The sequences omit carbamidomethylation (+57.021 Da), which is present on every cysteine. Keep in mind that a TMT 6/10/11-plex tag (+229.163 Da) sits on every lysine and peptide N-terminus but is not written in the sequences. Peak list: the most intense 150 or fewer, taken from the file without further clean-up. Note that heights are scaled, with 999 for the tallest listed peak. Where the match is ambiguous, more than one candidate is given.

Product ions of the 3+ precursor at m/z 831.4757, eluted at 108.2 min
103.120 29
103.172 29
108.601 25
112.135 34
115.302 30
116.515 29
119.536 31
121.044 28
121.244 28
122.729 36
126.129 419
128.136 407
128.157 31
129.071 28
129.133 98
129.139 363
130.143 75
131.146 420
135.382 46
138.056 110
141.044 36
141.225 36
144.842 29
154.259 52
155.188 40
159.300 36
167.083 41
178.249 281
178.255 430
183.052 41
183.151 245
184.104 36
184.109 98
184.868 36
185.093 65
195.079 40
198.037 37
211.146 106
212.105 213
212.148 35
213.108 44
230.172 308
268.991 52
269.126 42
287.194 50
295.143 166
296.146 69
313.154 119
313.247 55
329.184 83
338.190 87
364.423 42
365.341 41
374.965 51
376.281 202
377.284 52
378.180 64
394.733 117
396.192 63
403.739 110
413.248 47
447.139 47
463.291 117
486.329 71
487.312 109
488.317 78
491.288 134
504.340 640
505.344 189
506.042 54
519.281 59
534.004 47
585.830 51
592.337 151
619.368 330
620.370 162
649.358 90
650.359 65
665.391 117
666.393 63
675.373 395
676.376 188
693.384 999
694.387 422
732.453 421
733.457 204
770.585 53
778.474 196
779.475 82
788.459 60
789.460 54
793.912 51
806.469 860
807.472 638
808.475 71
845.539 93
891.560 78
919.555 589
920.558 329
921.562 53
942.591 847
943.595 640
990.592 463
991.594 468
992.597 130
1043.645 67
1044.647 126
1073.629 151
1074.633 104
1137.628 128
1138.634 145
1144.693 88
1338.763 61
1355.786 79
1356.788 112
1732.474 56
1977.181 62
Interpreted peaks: y1+ +K = 376.281, y2+ +Q = 504.340, y3+ +D = 619.368, y4+ +L = 732.453, y5+ +I = 845.539, y6+ +P = 942.591, y7+ +T = 1043.645, y8+ +T = 1144.693, y10+ +PN = 1355.786, b1+ +G = 287.194, b3+ +GF = 491.288, b4+ +T = 592.337, b5+ +T = 693.384, b6+ +I = 806.469, b7+ +L = 919.555, b8+ +A = 990.592, b9+ +M[Oxidation] = 1137.628, y2-H2O+ = 486.329, y2-NH3+ = 487.312, y10-NH3+ = 1338.763, b5-H2O+ = 675.373, b6-H2O+ = 788.459, b9-CH4SO+ = 1073.629, a3+ = 463.291, a5+ = 665.391, a6+ = 778.474, a7+ = 891.560, PI-CO internal = 183.151, PN-CO internal = 184.109, PI internal = 211.146, PN internal = 212.105, PNT-H2O internal = 295.143, PNT internal = 313.154, intact tag = 230.172, reporter ion = 126.129, reporter ion = 128.136, reporter ion = 129.133, reporter ion = 129.139, reporter ion = 130.143, reporter ion = 131.146, PI internal isotope = 212.148, PN internal isotope = 213.108, PNT-H2O internal isotope = 296.146, y1+ isotope = 377.284, y2+ isotope = 505.344, y3+ isotope = 620.370, a5+ isotope = 666.393, b5-H2O+ isotope = 676.376, b5+ isotope = 694.387, y4+ isotope = 733.457, a6+ isotope = 779.475, b6-H2O+ isotope = 789.460, b6+ isotope = 807.472, b6+ 2nd isotope = 808.475, b7+ isotope = 920.558, b7+ 2nd isotope = 921.562, y6+ isotope = 943.595, b8+ isotope = 991.594, b8+ 2nd isotope = 992.597, b9-CH4SO+ isotope = 1074.633, b9+ isotope = 1138.634, y10+ isotope = 1356.788
Candidate: GGFTTILAM[Oxidation]PNTTPILDQK (confidence 0.99)
PTMs: oxidation on M9 | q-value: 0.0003 | Observed mass: 2491.405 Da | Residues the ladder does not order: G2-F3, P10-N11

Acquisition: Origin (species): Desulfitobacterium hafniense DCB-2. The digesting enzyme was trypsin. Instrument: Orbitrap Fusion Lumos, HCD.